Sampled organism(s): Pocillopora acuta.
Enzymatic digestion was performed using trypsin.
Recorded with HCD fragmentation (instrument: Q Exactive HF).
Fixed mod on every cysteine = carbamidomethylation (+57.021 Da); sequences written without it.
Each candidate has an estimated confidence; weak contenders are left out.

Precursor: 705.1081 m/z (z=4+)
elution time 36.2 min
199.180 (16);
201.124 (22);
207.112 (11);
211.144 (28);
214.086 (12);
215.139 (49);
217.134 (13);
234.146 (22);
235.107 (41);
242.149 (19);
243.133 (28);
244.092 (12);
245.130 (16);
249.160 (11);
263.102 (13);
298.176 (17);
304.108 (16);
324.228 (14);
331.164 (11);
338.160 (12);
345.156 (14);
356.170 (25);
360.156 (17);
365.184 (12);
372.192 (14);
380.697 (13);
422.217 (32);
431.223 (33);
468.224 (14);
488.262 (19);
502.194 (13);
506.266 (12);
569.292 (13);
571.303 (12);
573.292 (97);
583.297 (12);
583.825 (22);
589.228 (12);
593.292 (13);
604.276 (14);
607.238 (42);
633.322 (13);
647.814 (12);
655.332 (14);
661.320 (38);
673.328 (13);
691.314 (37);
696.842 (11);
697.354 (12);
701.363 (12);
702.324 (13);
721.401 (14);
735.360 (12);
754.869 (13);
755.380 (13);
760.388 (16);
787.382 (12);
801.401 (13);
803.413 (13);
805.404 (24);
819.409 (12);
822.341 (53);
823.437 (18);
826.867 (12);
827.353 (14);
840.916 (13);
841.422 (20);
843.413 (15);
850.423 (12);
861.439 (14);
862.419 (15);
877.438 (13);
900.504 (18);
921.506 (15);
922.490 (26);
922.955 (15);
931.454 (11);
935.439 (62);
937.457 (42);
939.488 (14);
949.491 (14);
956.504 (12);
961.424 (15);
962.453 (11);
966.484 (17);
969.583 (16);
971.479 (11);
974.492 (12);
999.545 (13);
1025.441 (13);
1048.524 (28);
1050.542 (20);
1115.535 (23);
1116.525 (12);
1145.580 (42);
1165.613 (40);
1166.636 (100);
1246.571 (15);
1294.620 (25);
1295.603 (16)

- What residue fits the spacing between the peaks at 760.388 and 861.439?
  Between the peaks lies a gap of 101.051, matching threonine (T), for which the residue mass is 101.048.

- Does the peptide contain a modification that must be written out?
  No, none.

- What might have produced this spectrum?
  AFHPAHVTIYATTLEDLSEKDIMSK
Posterior probability: 0.99

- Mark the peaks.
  {"234.146": "y2+", "365.184": "y3+", "593.292": "y5+", "721.401": "y6+", "850.423": "y7+", "937.457": "y8+", "1050.542": "y9+", "583.297": "y10++", "1294.620": "y11+", "647.814": "y11++", "754.869": "y13++", "805.404": "y14++", "840.916": "y15++", "356.170": "b3+", "661.320": "b6+", "331.164": "b6++", "760.388": "b7+", "380.697": "b7++", "861.439": "b8+", "431.223": "b8++", "569.292": "b10++", "655.332": "b12++", "338.160": "b3-H2O+", "843.413": "b8-H2O+", "422.217": "b8-H2O++", "956.504": "b9-H2O+", "633.322": "a6+", "841.422": "y15++ 13C"}
Probable co-eluting peptide: DFPLLMSHYER/2 at m/z 704.34, with b2+ 263.102, b3+ 360.156, y5+ 691.314, y7+ 935.439, y8+ 1048.524, y9+ 1145.580